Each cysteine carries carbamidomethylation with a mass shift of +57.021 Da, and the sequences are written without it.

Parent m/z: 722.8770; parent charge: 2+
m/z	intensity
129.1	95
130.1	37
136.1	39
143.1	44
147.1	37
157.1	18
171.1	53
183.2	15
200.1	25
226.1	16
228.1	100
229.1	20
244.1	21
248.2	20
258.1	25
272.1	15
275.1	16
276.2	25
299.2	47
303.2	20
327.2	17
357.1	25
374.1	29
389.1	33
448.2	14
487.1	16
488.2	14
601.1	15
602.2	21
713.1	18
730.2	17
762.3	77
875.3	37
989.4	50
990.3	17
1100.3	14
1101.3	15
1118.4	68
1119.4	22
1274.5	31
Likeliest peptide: VAGVENICNVIEK
P(correct): 0.99
Formula: C61H105N17O21S | Calculated monoisotopic mass: 1443.7392 Da | Explained intensity: 69% | Bonds covered: 10 of 12
Assigned peaks: 147.1 is y(1), 276.2 is y(2), 389.1 is y(3), 602.2 is y(5), 762.3 is y(6), 875.3 is y(7), 989.4 is y(8), 1118.4 is y(9), 1274.5 is y(11), 171.1 is b(2), 228.1 is b(3), 327.2 is b(4), 129.1 is y(1)-18, 258.1 is y(2)-18, 1100.3 is y(9)-18, 1101.3 is y(9)-17, 143.1 is a(2), 200.1 is a(3), 299.2 is a(4), 990.3 is y(8) 13C, 1119.4 is y(9) 13C

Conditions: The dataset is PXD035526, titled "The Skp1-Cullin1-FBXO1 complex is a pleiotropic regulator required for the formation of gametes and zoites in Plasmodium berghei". Taxonomy: Plasmodium berghei anka. Fragment masses are of low resolution, good to about 0.5 m/z.